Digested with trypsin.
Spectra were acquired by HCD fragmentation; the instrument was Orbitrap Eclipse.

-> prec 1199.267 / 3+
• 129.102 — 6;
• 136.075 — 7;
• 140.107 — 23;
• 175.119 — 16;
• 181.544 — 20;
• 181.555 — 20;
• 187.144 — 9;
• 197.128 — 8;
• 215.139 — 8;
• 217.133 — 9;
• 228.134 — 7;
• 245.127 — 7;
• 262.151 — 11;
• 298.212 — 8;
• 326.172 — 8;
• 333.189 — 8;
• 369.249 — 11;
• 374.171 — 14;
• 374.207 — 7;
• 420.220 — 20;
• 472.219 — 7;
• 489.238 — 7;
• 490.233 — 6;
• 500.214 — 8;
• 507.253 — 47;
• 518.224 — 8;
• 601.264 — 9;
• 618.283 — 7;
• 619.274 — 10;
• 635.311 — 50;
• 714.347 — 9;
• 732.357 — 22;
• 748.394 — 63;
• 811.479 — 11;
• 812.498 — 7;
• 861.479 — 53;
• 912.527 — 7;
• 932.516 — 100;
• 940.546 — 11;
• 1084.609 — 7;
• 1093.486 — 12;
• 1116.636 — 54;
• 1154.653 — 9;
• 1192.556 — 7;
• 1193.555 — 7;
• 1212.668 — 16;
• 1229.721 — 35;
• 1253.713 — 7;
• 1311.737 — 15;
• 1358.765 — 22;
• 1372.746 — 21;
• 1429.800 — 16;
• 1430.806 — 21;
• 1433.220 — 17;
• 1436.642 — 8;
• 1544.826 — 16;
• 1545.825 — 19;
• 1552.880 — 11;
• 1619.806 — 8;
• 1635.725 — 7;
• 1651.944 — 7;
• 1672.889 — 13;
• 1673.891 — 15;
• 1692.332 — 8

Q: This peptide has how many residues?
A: Residues: 32.

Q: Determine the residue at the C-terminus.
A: R, that is, arginine.

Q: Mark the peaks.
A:
y1: 175.119
y2: 262.151
y3: 333.189
y4: 420.220
y5: 507.253
y6: 635.311
y7: 748.394
y8: 861.479
y9: 932.516
y10: 1116.636
y11: 1229.721
y12: 1358.765
y13: 1429.800
y14: 1544.826
y15: 1672.889
b2: 215.139
b7: 732.357
y2-NH3: 245.127
y5-H2O: 489.238
y6-NH3: 618.283
b2-H2O: 197.128
b7-H2O: 714.347
a2: 187.144
internal-VQ: 228.134
internal-LK[+56.0262]: 298.212
internal-PDL: 326.172
internal-LK[+56.0262]A: 369.249
internal-PFE: 374.171
immonium Y: 136.075
y13 isotope: 1430.806
y14 isotope: 1545.825
y15 isotope: 1673.891

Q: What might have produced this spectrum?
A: ITSGPFEPDLYKSEMEVQDAELK[+56.0262]ALLQSSASR
Assignment confidence: probable